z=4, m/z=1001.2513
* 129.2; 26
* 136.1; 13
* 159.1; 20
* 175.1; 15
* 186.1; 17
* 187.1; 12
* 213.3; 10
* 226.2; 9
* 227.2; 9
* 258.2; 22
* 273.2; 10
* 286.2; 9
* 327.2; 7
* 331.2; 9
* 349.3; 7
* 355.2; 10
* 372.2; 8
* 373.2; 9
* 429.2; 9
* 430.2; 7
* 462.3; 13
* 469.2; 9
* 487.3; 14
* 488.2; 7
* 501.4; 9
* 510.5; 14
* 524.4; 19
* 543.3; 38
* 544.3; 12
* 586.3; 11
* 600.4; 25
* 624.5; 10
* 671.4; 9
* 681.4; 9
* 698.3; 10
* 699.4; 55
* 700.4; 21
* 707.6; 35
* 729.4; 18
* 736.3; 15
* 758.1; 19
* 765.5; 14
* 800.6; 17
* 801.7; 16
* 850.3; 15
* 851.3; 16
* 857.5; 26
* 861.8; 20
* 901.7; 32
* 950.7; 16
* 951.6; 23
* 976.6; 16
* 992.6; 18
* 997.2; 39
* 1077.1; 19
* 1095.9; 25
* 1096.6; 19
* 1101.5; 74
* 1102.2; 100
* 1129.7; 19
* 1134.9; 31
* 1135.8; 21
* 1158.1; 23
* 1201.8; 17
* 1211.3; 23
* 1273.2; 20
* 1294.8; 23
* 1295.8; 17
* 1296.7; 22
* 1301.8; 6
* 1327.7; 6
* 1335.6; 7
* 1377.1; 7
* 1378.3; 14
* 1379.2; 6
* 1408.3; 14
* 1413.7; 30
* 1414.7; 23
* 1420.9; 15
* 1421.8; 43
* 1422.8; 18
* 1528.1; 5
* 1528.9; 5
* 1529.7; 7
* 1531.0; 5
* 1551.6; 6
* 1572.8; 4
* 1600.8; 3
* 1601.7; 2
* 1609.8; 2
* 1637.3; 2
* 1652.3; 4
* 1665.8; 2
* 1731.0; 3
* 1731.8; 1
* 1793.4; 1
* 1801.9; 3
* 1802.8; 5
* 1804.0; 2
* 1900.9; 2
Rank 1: VSGKDLVPNHLSYYLYNHVAMWPEQSDKWPTAVR isolated at M+1 0.35; else VSGKDLVPNHLSYYLYNHVAMWPEQ(+0.98)SDKWPTAVR 0.30; else VSGKDLVPNHLSYYLYN(+0.98)HVAMWPEQSDKWPTAVR 0.10; else another sequence or form 0.25
Observed mass: 4000.976 Da (M+1 peak)
Assignments under the best match: 136.1 (Y immonium), 159.1 (W immonium), 175.1 (y1), 226.2 (b3-H2O), 327.2 (y3-H2O), 355.2 (b4-NH3), 372.2 (b4), 429.2 (y4-NH3 or y7++), 469.2 (b5-H2O), 487.3 (b5), 524.4 (b10++), 543.3 (y5), 544.3 (y5 isotope), 600.4 (b6), 624.5 (b12++), 671.4 (a7), 681.4 (b7-H2O), 699.4 (b7), 700.4 (b7 isotope), 707.6 (y12++), 729.4 (y6), 800.6 (y13++), 857.5 (y7), 901.7 (y15++), 1101.5 (y27+++), 1134.9 (y28+++), 1158.1 (y19++), 1201.8 (b21++), 1294.8 (b22++), 1413.7 (y12), 1414.7 (y12 isotope), 1572.8 (b27++), 1652.3 (y27++), 1801.9 (y15), 1900.9 (y16)

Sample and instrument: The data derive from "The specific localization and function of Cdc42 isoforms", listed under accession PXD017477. Species of origin: Homo sapiens. Conditions of this sample: strain: HEK; material: cell lysate; extract: GFP-Trap immunoprecipitation, on-bead trypsin/LysC digest; time: 2 days after transfection. Digestion enzyme: trypsin. MS2 spectra: HCD, acquired on Orbitrap Fusion. MS2 resolution: low (0.5 m/z tolerance).